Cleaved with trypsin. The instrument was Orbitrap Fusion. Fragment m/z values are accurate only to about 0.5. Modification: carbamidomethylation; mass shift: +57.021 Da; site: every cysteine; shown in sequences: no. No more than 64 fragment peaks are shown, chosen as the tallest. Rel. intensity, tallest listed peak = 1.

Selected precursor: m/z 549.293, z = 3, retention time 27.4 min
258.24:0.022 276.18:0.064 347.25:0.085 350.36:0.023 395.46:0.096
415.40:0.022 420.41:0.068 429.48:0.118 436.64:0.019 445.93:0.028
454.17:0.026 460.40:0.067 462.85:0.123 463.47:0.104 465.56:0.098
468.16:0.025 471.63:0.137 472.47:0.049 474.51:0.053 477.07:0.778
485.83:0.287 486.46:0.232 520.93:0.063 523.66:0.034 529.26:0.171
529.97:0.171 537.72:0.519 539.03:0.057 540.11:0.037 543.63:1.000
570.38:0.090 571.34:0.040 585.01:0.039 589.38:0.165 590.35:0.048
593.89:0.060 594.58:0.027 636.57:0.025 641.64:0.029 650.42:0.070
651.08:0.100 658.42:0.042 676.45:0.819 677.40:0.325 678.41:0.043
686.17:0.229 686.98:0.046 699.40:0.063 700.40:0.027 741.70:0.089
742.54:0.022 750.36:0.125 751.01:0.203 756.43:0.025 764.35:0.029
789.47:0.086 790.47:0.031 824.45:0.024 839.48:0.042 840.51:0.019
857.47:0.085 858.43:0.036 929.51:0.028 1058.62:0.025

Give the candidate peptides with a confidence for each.
KQDVVEGTISELAEK
Match confidence: 0.99

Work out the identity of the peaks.
y2 276.18
y3 347.25
y4 460.40
y5 589.38
y6 676.45
y7 789.47
y7 2+ 395.46
y8 2+ 445.93
y9 2+ 474.51
y10 2+ 539.03
b5 570.38
b6 699.40
b6 2+ 350.36
b7 756.43
b8 857.47
b8 2+ 429.48
b9 2+ 485.83
b10 2+ 529.26
b11 2+ 593.89
b12 2+ 650.42
b13 2+ 686.17
y2-H2O 258.24
y6-H2O 658.42
y9-H2O 929.51
y10-H2O 1058.62
b8-H2O 839.48
b9-H2O 2+ 477.07
b14-H2O 2+ 741.70
b14 2+ or y14-H2O 2+ 750.36
precursor-H2O 3+ 543.63
y5 13C 590.35
y6 13C 677.40
b6 13C 700.40
y7 13C 790.47
b8 13C 858.43